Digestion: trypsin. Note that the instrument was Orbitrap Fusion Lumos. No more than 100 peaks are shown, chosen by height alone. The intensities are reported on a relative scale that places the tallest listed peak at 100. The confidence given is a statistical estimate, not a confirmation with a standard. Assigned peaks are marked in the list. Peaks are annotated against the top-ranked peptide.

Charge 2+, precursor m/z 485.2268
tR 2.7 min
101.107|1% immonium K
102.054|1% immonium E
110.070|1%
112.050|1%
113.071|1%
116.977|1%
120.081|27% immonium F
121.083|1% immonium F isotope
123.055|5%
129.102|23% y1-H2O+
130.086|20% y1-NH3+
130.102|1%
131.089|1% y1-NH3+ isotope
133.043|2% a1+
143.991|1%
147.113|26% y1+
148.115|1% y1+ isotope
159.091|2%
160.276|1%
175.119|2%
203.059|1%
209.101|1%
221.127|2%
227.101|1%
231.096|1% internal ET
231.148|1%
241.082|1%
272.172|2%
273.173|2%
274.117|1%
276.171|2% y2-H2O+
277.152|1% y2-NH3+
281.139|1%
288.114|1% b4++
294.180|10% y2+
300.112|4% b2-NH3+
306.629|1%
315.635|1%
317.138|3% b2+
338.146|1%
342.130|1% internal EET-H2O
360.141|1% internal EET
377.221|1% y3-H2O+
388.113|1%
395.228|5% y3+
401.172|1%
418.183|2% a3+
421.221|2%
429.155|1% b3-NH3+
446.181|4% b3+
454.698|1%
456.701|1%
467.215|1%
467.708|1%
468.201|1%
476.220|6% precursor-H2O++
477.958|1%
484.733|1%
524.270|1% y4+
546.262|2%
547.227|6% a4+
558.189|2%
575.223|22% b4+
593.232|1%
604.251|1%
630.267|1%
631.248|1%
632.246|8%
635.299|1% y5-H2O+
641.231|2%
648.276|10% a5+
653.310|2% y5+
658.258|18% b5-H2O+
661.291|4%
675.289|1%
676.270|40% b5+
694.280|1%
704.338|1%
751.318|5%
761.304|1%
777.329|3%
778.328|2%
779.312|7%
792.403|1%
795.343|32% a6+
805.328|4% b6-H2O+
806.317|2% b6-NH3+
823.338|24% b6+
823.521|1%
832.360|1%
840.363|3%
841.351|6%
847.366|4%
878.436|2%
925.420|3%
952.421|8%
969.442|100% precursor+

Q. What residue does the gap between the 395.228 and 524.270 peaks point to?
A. That is a gap of 129.042, so it matches glutamate (E) (residue mass 129.043).

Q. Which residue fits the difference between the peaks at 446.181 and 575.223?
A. The two peaks differ by 129.042; this matches glutamate (E), residue mass 129.043.

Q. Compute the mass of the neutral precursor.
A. From (m/z − 1.00728) × 2 we get 968.439 Da.

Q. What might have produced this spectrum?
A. C(+57.02)REETFK, very strong

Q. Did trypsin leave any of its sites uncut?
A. Yes; the enzyme missed 1, after R2.

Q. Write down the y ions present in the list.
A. y1, y2, y3, y4 and y5.

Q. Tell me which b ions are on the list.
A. b2, b3, b4, b5 and b6.

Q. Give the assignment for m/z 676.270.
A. The ion at m/z 676.270 is b5+, corresponding to the first 5 residues (CREET), charge 1+.